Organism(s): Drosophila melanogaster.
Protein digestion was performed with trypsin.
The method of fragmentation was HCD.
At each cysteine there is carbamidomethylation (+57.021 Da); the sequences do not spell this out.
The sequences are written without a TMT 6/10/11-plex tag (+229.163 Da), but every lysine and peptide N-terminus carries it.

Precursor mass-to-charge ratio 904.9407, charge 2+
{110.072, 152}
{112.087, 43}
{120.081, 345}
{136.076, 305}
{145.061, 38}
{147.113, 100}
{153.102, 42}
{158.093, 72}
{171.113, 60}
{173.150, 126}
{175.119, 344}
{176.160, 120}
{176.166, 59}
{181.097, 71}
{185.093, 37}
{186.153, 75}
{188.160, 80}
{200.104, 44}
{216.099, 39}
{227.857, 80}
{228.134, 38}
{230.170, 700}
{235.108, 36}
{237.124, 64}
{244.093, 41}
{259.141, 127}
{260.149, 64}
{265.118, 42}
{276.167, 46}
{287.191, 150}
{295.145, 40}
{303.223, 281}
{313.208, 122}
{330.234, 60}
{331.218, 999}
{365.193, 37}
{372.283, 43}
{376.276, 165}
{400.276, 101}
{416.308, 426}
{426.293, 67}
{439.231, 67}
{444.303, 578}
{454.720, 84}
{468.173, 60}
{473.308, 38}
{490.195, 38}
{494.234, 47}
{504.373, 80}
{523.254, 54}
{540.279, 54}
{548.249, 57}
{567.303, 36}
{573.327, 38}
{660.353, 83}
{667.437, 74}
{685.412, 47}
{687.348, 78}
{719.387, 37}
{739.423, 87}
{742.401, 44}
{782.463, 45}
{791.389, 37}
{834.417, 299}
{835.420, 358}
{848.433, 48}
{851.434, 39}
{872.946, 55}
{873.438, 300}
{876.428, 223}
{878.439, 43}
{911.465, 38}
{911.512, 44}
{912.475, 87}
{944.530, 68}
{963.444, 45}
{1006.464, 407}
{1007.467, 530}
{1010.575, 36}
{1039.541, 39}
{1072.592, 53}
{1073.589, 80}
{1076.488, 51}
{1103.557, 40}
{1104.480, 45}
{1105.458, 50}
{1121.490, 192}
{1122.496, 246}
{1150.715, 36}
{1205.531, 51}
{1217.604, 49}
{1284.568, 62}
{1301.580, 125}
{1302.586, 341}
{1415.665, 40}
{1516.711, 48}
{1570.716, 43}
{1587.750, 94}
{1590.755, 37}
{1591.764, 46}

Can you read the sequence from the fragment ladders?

Precursor record: m/z 904.9407 | charge 2+ | neutral mass 1807.867 Da.

With water plus a proton (19.018) as the starting point, the y ladder from the C-terminus reads:
y1 175.119: +156.101 = R
y2 276.167: +101.048 = T
y3 439.231: +163.064 = Y
y4 540.279: +101.048 = T
y5 687.348: +147.069 = F
y6 834.417: +147.069 = F
y8 1006.464: +172.047 = a mass that would fit D + G
y9 1121.490: +115.026 = D
From the end of the y ladder to the whole peptide (MH+): 687.38 = a gap, not read here

Take a proton (1.007) as the start and read the b series from the N-terminus:
b1 331.218: +330.211 = T with the terminal +229.16
b2 444.303: +113.085 = L/I

From b 444.303, y 1121.490 and the neutral mass: 244.09 = a mass that would fit D + E, or M(+15.99) + P

That gives TL[gap 244.09]D[gap 172.047]FFTYTR; these steps do not settle the rest. I and L are not distinguished.

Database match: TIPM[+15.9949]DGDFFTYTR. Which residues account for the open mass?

244.09 = PM[+15.9949] (calculated 244.088)
172.047 = GD (calculated 172.048)
Calculated mass 1807.865 Da; observed 1807.867 Da.

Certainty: firm
What each peak is: 331.218 b1, 230.170 tag ion, 444.303 b2, 416.308 a2, 1006.464 y8, 120.081 imm. F, 175.119 y1, 136.076 imm. Y, 834.417 y6, 303.223 a1, 1122.496 y9 M+1, 1121.490 y9, 259.141 y2-17, 1301.580 y11-64, 739.423 b5-64, 687.348 y5, 158.093 y1-17, 439.231 y3, 426.293 b2-18, 872.946 p-64^2, 523.254 y4-17, 540.279 y4, 276.167 y2, 112.087 imm. R-17, 911.465 b7-64